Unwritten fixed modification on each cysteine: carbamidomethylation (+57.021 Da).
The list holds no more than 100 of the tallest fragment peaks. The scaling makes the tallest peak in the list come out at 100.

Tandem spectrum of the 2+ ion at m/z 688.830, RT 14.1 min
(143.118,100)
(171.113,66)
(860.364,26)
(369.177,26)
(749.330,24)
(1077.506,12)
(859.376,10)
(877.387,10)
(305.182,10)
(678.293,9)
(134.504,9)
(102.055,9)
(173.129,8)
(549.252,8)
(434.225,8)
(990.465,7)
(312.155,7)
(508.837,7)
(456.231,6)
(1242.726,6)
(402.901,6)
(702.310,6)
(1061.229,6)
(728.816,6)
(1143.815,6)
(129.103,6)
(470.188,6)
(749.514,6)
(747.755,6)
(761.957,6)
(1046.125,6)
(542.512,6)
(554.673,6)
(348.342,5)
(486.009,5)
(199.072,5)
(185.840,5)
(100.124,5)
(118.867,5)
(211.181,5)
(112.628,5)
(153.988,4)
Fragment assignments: 305.182 -> y3, 434.225 -> y4, 549.252 -> y5, 678.293 -> y6, 749.330 -> y7, 877.387 -> y8, 990.465 -> y9, 1077.506 -> y10, 171.113 -> b2, 129.103 -> y1-H2O, 859.376 -> y8-H2O, 860.364 -> y8-NH3, 369.177 -> b4-H2O, 143.118 -> a2, 102.055 -> immonium E
Shortlist:
- AVESIQAEDESAK [secure]
Formula: C56H93N15O25 | Calculated monoisotopic mass: 1375.6467 Da | Bonds covered: 9 of 12 | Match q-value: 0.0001 | Precursor neutral mass: 1375.645 Da

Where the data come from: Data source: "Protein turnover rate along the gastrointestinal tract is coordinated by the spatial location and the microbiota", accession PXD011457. Source species: Mus musculus. Conditions of this sample: fraction: SAX fraction pH 3. Digestion: trypsin. Dissociation method: HCD.